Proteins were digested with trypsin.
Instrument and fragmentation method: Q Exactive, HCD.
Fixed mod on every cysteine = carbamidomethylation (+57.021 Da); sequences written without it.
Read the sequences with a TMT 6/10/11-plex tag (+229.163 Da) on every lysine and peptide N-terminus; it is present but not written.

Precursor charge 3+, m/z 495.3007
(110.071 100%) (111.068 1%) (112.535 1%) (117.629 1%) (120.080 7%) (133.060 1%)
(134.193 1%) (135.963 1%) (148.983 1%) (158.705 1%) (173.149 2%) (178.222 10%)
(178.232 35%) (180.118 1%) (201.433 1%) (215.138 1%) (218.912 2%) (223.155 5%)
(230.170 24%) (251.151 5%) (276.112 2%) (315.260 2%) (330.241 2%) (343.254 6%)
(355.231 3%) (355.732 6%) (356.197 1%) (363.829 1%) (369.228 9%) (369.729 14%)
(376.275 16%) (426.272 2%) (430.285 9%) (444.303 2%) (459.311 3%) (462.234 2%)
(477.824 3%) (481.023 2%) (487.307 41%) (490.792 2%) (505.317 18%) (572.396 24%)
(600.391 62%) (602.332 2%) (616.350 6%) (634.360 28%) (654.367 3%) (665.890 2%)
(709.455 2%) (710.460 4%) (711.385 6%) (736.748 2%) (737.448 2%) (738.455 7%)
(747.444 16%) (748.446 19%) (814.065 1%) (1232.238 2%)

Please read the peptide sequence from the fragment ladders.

The precursor is at m/z 495.3007, its charge is 3+, and its neutral mass is 1482.880 Da.

With water plus a proton (19.018) as the starting point, the y ladder from the C-terminus reads:
y1 376.275: +357.257 = K(+229.16)
y2 505.317: +129.042 = E
y3 634.360: +129.043 = E
y4 747.444: +113.084 = L/I
Final y -> MH+: 736.44 = unidentified residues

b-ion ladder, read starting at the N-terminus, from a single proton (1.007):
b1 343.254: +342.247 = L/I with the terminal +229.16
b2 430.285: +87.031 = S
b3 487.307: +57.022 = G
b4 600.391: +113.084 = L/I
b5 737.448: +137.057 = H

The spectrum is assigned to LSGLHLEEK, calculated mass 1482.881 Da. The masses do not tell L from I, so that choice is not read from the ladders.

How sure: 0.99
Fragment assignments:
y1	376.28
y2	505.32
y3	634.36
y4	747.44
b1	343.25
b2	430.29
b3	487.31
b4	600.39
b5	737.45
b5^2	369.23
y3-H2O	616.35
a1	315.26
a3	459.31
a4	572.40
a5	709.46
LH-CO internal	223.16
LH internal	251.15
immonium H	110.07
intact tag	230.17